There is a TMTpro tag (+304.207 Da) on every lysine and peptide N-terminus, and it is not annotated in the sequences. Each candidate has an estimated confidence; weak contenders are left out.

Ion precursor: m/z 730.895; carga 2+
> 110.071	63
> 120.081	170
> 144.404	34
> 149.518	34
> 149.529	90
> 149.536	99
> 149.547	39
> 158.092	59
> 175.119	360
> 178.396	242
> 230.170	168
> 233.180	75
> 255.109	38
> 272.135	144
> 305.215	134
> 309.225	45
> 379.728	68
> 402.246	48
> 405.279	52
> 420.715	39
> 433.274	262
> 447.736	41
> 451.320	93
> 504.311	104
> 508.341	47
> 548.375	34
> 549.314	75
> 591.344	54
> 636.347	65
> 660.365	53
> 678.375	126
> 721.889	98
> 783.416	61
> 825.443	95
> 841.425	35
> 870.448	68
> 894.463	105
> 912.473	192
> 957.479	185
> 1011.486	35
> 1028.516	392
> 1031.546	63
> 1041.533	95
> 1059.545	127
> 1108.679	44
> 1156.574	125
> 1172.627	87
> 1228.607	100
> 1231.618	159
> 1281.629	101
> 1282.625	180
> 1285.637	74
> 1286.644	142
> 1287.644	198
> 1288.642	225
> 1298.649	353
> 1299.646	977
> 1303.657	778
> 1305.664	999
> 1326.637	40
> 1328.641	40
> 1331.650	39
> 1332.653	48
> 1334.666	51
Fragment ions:
y1 +R	175.12
y3 +LN	402.25
y4 +F	549.31
y5 +S	636.35
y6 +F	783.42
y7 +S	870.45
y8 +S	957.48
y9 +A	1028.52
b1 +Q	433.27
b2 +A	504.31
b3 +S	591.34
b4 +S	678.38
b5 +F	825.44
b6 +S	912.47
b7 +F	1059.55
b8 +L	1172.63
y1-NH3	158.09
y2-NH3	272.14
y9-NH3	1011.49
b4-H2O	660.37
b6-H2O	894.46
b7-H2O	1041.53
a1	405.28
a7	1031.55
precursor-H2O++	721.89
immonium F	120.08
tag ion	305.22
Sequence: QASSFSFLNR
Match confidence: 99%
Also possible: n/a
Modified residues: only the fixed ones; Elemental formula: C59[13C]7H102N16[15N]2O19; Matched intensity: 36%; Cleavages seen: 9 of 9; From protein: Nucleoporin NUP2 (NUP2, P32499); Taxon: Saccharomyces cerevisiae; Residues whose order the peaks leave open: none

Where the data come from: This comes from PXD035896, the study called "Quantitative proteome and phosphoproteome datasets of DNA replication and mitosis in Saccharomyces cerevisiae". Organism(s): Saccharomyces cerevisiae. Digestion was done with trypsin. Fragmentation was done with HCD.